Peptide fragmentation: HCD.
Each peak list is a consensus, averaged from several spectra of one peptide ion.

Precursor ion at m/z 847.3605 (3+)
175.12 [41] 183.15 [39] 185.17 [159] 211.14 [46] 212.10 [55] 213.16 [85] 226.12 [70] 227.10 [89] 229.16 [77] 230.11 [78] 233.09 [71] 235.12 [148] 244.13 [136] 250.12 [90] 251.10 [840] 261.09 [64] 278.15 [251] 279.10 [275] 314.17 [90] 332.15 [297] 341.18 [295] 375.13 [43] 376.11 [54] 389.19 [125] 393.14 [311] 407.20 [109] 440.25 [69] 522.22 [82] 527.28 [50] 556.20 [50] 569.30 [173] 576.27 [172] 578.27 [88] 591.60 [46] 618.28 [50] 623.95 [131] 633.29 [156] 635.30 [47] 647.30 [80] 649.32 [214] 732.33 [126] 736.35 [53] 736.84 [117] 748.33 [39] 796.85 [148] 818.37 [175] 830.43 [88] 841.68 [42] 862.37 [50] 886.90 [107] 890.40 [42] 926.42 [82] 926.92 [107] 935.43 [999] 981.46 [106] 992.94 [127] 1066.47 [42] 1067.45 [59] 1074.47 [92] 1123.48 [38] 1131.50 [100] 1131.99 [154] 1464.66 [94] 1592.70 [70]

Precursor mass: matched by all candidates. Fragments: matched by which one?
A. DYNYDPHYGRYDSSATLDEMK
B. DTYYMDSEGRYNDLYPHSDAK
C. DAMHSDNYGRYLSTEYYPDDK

Choose A, DYNYDPHYGRYDSSATLDEMK. Matches (b and y ions) = 16 for A, 1 for B and 0 for C.

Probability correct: 0.99
Ion assignments: 278.15 is y2, 407.20 is y3, 522.22 is y4, 635.30 is y5, 736.35 is y6, 981.46 is y9, 736.84 is y13++, 818.37 is y14++, 886.90 is y15++, 935.43 is y16++, 992.94 is y17++, 1074.47 is y18++, 279.10 is b2, 393.14 is b3, 556.20 is b4, 1067.45 is b18++, 389.19 is y3-H2O, 618.28 is y5-NH3, 926.42 is y16-H2O++, 926.92 is y16-NH3++, 261.09 is b2-H2O, 375.13 is b3-H2O, 376.11 is b3-NH3, 251.10 is a2, 841.68 is precursor-NH3+++, 235.12 is int. PH